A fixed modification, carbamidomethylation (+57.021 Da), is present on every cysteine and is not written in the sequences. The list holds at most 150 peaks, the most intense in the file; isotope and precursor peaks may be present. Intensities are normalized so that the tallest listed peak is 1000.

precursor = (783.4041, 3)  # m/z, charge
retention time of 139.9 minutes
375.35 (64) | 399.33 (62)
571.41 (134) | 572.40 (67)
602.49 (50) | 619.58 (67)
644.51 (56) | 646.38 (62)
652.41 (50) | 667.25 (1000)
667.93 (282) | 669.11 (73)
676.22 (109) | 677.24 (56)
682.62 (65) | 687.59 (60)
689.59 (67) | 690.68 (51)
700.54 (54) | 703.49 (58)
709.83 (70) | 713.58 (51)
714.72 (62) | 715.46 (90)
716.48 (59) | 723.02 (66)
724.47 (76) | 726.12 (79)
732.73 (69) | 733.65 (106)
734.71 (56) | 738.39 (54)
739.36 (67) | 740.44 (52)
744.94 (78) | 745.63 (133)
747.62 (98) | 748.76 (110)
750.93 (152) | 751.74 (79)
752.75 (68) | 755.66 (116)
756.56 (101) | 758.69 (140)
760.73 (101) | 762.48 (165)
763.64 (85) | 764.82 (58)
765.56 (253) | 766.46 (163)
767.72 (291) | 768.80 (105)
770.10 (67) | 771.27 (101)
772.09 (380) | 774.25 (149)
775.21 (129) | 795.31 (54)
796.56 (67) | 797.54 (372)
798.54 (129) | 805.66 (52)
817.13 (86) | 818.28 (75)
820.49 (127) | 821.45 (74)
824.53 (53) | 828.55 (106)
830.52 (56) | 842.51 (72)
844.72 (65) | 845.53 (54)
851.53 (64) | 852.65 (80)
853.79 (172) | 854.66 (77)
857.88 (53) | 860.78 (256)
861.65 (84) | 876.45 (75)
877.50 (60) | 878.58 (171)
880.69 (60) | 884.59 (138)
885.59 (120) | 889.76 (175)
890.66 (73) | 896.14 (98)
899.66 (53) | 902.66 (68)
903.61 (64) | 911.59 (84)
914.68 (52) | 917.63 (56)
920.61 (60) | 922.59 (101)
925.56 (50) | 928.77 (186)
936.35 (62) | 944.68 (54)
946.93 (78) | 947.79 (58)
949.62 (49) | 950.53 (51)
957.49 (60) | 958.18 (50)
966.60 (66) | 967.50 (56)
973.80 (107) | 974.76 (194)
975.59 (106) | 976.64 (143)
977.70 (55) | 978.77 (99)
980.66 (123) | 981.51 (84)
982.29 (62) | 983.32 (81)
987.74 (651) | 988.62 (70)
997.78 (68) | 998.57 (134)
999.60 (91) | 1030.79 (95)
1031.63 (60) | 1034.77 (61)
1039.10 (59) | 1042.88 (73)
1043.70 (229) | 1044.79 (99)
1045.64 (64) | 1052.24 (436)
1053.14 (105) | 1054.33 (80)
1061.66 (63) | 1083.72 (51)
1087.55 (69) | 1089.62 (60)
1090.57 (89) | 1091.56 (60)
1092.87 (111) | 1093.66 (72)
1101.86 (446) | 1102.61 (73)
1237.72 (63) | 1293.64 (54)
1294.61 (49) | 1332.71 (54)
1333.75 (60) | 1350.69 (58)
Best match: KIDTDAALFDFLNSPEPVEVK
Match confidence: near certain
Calculated monoisotopic mass: 2347.1947 Da | Precursor mass error: -1.8 ppm | Cleavages seen: 13 of 20 | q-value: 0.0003 | From protein: Golgin-84 (A0A8W8I5X6) | Position in protein: 126-146 | Protein's organism: Magallana gigas | Stretches of unproven order: K1-A6, F9-D10, P17-V18
Peak identities: 375.35 [y3], 571.41 [y5], 572.40 [y5+i], 644.51 [b6], 667.25 [b12-H2O²⁺], 676.22 [b12²⁺], 700.54 [y6], 715.46 [b7], 797.54 [y7], 798.54 [y7+i], 828.55 [b8], 884.59 [y8], 889.76 [b16²⁺], 978.77 [b18-H2O²⁺], 980.66 [y9-H2O], 981.51 [y9-H2O+i], 987.74 [b18²⁺], 998.57 [y9], 999.60 [y9+i], 1052.24 [b19²⁺], 1090.57 [b10], 1091.56 [b10+i], 1101.86 [b20²⁺], 1237.72 [b11], 1350.69 [b12]

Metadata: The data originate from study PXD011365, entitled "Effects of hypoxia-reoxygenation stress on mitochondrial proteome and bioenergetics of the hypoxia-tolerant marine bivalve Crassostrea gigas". This one is from Magallana gigas. Sample conditions: material: gill mitochondria; extract: phosphoprotein-enriched mitochondrial proteins. The protease used was trypsin. Dissociation method: CID. Low-resolution MS/MS; allow 0.5 m/z on fragment masses.